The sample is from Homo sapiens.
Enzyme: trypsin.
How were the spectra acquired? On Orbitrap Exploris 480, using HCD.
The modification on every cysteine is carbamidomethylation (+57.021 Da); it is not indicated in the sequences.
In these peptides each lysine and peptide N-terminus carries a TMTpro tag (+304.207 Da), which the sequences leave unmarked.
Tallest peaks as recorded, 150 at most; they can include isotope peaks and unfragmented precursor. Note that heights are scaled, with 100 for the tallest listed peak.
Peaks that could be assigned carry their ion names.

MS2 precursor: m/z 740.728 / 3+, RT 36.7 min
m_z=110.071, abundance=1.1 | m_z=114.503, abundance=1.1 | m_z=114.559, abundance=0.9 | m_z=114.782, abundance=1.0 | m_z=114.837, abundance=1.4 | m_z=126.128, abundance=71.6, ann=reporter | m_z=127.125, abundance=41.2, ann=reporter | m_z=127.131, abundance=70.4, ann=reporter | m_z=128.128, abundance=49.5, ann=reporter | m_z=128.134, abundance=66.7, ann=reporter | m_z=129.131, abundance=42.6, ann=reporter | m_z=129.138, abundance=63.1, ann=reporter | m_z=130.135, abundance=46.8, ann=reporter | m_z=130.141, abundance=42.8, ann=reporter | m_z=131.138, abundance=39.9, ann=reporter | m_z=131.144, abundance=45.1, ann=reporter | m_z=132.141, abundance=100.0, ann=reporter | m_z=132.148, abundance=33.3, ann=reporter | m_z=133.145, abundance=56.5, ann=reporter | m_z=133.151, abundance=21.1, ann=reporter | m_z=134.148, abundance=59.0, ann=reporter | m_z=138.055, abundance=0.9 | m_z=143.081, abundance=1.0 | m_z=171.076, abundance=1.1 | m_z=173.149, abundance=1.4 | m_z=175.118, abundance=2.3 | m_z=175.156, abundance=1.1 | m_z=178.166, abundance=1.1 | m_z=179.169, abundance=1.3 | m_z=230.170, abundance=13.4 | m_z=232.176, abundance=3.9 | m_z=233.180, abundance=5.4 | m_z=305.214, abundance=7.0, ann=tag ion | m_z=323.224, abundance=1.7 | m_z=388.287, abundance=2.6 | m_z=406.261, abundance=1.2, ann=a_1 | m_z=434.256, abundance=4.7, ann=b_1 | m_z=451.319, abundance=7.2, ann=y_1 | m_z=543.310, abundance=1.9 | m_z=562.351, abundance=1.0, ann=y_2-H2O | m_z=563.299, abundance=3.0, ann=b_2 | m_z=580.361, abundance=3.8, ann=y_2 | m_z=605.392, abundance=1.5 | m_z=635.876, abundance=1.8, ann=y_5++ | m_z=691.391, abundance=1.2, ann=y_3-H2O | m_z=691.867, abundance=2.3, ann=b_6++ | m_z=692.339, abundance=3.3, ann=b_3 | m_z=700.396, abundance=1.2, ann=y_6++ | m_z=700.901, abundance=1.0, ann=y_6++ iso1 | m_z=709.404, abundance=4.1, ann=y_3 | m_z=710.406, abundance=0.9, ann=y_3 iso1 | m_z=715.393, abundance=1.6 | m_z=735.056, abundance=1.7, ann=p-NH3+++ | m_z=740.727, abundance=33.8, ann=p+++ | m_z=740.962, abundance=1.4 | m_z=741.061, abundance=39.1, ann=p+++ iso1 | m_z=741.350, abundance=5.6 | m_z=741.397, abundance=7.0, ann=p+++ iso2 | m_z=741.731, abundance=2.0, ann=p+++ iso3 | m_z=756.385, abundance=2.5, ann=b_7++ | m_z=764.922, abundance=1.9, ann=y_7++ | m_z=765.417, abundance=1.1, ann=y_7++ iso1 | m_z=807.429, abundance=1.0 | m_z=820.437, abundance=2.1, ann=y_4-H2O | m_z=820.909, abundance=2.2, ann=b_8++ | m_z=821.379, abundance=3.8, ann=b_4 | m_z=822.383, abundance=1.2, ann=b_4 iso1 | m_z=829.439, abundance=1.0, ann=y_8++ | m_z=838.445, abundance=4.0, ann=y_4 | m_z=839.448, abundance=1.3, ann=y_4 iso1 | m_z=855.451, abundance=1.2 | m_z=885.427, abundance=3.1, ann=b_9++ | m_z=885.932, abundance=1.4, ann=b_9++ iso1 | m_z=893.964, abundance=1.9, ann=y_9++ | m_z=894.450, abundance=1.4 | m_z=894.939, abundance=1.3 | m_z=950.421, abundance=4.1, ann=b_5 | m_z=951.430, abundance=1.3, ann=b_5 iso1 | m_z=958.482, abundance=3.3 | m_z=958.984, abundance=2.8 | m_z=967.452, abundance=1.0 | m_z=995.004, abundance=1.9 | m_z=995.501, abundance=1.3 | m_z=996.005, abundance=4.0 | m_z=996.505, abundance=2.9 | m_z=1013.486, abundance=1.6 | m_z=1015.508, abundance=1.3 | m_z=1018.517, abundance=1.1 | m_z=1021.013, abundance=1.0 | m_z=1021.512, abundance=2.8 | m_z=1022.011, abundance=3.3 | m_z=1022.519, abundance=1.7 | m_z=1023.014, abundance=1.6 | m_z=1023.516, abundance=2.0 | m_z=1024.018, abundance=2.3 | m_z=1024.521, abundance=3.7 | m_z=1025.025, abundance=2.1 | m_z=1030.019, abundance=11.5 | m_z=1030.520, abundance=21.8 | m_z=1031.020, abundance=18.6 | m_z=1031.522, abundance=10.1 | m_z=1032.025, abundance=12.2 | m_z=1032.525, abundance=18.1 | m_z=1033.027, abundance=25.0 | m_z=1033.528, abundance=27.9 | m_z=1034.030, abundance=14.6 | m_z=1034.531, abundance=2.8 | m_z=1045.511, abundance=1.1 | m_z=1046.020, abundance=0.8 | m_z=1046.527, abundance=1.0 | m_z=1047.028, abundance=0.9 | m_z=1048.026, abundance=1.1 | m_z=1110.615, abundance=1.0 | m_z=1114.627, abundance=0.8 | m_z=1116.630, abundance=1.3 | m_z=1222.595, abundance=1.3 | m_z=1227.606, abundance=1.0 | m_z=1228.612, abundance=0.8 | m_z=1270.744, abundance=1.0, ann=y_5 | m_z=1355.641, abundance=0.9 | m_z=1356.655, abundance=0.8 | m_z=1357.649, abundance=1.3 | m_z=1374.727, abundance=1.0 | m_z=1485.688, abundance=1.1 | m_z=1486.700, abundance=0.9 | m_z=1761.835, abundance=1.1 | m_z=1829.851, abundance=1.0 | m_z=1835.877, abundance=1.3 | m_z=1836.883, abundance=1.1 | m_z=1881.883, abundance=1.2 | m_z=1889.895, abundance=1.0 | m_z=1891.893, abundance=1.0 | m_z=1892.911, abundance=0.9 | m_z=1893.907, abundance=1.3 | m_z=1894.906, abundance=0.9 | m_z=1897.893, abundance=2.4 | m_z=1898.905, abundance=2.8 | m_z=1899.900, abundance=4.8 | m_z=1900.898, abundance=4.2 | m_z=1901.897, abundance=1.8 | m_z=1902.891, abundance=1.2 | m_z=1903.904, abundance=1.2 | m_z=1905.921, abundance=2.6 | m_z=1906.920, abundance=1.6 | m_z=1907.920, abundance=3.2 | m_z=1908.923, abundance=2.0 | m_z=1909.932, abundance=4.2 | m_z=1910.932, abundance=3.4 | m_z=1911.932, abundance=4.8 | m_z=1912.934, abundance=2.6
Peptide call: EEEEEKEEEK
Confidence in the match: 99%
Modifications: only the fixed ones | Chemical formula: C76[13C]21H157N15[15N]6O36 | Calculated monoisotopic mass: 2219.1627 Da | Share of listed intensity explained: 75% | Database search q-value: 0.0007 | Source protein: Calnexin (CANX, P27824) | Residues: 526-535 | Taxon: Homo sapiens | Measured neutral mass: 2219.162 Da